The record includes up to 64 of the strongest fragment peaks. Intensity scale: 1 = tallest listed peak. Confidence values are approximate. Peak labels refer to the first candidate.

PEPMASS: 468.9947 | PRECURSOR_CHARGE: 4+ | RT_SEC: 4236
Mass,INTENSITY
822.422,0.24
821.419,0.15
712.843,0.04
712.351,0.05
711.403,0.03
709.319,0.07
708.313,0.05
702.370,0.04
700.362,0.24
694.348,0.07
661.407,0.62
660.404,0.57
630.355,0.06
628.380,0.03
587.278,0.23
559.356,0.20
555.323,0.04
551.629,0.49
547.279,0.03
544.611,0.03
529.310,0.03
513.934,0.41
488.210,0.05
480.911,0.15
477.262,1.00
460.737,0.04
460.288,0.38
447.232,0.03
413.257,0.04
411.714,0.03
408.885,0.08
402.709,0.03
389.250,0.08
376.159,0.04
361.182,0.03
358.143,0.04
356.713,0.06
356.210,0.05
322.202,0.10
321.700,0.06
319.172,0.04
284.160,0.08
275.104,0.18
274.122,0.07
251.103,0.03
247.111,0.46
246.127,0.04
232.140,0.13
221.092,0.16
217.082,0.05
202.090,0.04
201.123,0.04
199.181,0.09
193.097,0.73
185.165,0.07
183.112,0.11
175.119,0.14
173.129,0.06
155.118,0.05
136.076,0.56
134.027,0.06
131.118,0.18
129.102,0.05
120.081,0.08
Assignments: 175.119 y1 +R, 232.140 y2 +G, 361.182 y3 +E, 587.278 y5 +PE, 477.262 y8++ +PLR, 408.885 y10+++ +RD, 447.232 y11+++ +D, 480.911 y12+++ +T, 513.934 y13+++ +V, 551.629 y14+++ +I, 221.092 b2 +GY, 821.419 b14++, 712.351 y12-NH3++, 193.097 a2, 173.129 VT-CO internal, 183.112 VT-H2O internal, 201.123 VT internal, 217.082 TD internal, 488.210 TDRD internal, 136.076 Y immonium
Likeliest peptide: GYIVTDRDPLRPEEGR, probability 0.99
Molecular formula: C80H129N25O27
Calculated mass: 1871.9490 Da
Precursor error: +0.4 ppm
Bond coverage: 10 of 15
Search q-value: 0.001
Observed mass: 1871.950 Da

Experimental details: The sample material stems from Macaca mulatta. Digestion protease: trypsin. The instrument was Q Exactive, and the fragmentation method was HCD.